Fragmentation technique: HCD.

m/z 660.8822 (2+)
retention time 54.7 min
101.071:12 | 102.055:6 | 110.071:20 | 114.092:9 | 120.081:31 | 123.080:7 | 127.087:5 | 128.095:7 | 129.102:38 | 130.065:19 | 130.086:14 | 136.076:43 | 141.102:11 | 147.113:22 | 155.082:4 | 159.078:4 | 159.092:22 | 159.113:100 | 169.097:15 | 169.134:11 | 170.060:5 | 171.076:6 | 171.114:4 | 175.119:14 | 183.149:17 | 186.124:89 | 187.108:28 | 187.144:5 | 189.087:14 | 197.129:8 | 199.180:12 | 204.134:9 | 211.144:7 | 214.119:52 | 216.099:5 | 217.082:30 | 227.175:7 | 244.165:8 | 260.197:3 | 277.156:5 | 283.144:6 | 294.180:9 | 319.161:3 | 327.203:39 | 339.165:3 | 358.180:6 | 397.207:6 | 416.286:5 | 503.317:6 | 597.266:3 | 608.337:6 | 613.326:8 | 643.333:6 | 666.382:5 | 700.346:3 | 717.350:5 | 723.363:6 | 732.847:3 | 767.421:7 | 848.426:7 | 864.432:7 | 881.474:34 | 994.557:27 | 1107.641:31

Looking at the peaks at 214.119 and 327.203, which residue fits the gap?
Gap 113.084: leucine or isoleucine (L/I), residue mass 113.084.

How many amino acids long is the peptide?
Residues: 12.

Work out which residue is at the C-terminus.
Lysine (K)

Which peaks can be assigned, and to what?
147.11 y1, 260.20 y2, 416.29 y4, 503.32 y5, 666.38 y6, 881.47 y8, 994.56 y9, 1107.64 y10, 214.12 b2, 327.20 b3, 129.10 y1-H2O, 130.09 y1-NH3, 186.12 a2, 136.08 imm(Y)

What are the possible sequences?
NVLINTYSGVLK
Certainty: 0.99

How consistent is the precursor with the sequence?
Against the calculated m/z of 660.8797, the error is +3.7 ppm.